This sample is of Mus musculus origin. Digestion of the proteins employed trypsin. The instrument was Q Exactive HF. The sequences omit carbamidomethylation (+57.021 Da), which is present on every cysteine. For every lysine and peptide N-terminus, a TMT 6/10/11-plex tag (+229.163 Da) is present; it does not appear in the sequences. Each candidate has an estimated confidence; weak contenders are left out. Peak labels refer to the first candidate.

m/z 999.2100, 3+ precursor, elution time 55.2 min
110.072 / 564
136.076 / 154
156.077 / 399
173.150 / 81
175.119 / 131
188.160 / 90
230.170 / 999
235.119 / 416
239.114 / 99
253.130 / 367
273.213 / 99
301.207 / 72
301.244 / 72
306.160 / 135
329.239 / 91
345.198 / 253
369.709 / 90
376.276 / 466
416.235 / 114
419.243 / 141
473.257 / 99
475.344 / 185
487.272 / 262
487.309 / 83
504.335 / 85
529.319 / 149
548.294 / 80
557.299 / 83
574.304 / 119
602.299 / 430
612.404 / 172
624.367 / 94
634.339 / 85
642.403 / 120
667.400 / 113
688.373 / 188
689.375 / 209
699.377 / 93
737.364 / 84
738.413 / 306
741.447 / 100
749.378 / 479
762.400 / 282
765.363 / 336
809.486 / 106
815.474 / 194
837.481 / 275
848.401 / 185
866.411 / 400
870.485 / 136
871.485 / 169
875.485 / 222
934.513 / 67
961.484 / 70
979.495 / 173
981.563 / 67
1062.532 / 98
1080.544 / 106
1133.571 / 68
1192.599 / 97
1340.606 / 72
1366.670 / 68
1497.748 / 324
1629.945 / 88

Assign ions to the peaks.
376.276 y(1) | 475.344 y(2) | 612.404 y(3) | 741.447 y(4) | 870.485 y(5) | 1629.945 y(10) | 815.474 y(10)++ | 345.198 b(1) | 416.235 b(2) | 473.257 b(3) | 602.299 b(4) | 765.363 b(5) | 866.411 b(6) | 979.495 b(7) | 1080.544 b(8) | 1366.670 b(11) | 1192.599 b(18)++ | 848.401 b(6)-H2O | 961.484 b(7)-H2O | 1062.532 b(8)-H2O | 1133.571 b(9)-H2O | 574.304 a(4) | 737.364 a(5) | 110.072 imm(H) | 136.076 imm(Y) | 230.170 tag ion

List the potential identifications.
DAGEYTITATNPFGTKEEHVK (almost certain, 99%)